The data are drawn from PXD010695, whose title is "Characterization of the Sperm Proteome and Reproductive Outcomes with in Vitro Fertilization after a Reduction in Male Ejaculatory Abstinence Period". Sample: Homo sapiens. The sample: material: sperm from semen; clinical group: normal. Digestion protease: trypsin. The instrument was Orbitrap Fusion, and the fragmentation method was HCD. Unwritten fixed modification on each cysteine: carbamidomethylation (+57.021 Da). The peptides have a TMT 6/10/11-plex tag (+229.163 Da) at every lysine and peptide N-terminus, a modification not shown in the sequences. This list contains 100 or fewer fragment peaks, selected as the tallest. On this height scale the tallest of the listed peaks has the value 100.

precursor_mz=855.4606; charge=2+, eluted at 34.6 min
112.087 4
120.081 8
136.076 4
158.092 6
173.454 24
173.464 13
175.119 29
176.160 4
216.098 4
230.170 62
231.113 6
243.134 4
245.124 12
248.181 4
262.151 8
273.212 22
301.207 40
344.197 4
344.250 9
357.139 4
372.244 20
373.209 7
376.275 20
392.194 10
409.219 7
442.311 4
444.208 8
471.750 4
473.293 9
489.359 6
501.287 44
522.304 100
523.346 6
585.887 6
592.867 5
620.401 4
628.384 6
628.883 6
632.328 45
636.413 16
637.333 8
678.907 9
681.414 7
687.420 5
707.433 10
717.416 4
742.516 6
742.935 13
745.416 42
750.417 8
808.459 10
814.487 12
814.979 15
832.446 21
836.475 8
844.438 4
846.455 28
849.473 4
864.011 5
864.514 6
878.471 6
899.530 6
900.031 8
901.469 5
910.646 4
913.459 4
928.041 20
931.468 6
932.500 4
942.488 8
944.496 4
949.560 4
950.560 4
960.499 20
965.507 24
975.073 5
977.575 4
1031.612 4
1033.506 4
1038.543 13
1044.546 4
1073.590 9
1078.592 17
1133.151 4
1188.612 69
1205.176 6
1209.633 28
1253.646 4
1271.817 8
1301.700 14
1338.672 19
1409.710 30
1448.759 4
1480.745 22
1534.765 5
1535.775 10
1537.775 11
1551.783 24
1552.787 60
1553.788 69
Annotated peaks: 522.304 (y(4)), 1188.612 (b(9)), 230.170 (whole tag), 632.328 (b(4)), 501.287 (b(3)), 745.416 (b(5)), 301.207 (b(1)), 1409.710 (y(12)), 175.119 (y(1)), 1209.633 (y(10)), 846.455 (precursor-H2O 2+), 965.507 (y(8)), 273.212 (a(1)), 832.446 (b(6)), 372.244 (b(2)), 960.499 (b(7)), 1338.672 (y(11)), 1078.592 (y(9)), 1301.700 (b(10)), 245.124 (y(2)-NH3), 392.194 (y(3)-NH3), 344.250 (a(2)), 1073.590 (b(8)), 473.293 (a(3)), 637.333 (y(5)), 942.488 (b(7)-H2O), 750.417 (y(6)), 262.151 (y(2)), 444.208 (internal SQLD), 120.081 (F immonium), 409.219 (y(3)), 158.092 (y(1)-NH3), 878.471 (y(7)), 717.416 (a(5)), 1448.759 (b(11)), 216.098 (internal SQ), 112.087 (R-NH3 immonium)
Suggested sequence: AAEMLSQLDLFSR
Probability: 99%
Formula: C72[13C]4H125N18[15N]O23S
Theoretical neutral mass: 1708.9021 Da
Precursor error: +2.7 ppm
Intensity explained: 57%
Backbone bonds with an ion: 12 of 12
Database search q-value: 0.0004
Protein's organism: Homo sapiens
Observed mass: 1708.907 Da